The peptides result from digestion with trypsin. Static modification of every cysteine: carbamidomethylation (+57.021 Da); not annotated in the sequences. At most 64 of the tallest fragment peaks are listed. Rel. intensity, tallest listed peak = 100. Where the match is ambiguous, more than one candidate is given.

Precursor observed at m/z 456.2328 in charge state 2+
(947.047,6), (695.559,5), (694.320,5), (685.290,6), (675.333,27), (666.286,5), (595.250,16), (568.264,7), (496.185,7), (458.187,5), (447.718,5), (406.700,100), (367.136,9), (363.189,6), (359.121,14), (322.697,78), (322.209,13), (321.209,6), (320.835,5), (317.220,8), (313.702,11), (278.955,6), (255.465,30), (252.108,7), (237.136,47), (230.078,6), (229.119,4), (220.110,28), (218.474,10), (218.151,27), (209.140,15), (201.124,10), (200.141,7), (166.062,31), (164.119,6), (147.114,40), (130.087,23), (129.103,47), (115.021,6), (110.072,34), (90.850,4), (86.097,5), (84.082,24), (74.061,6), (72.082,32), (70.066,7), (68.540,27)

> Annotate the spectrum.
147.114 = y1 +K; 218.151 = y2 +A; 317.220 = y3 +V; 675.333 = y6 +NDE; 406.700 = y7 2+ +H; 237.136 = b2 +VH; 595.250 = b5 +NDE; 694.320 = b6 +V; 129.103 = y1-H2O; 130.087 = y1-NH3; 200.141 = y2-H2O; 201.124 = y2-NH3; 209.140 = a2; 447.718 = p-NH3 2+; 229.119 = internal EV; 230.078 = internal ND; 252.108 = internal HN; 359.121 = internal NDE; 367.136 = internal HND; 458.187 = internal NDEV; 72.082 = V immonium; 84.082 = K-NH3 immonium; 110.072 = H immonium

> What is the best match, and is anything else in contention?
1) VHNDEVAK - 0.99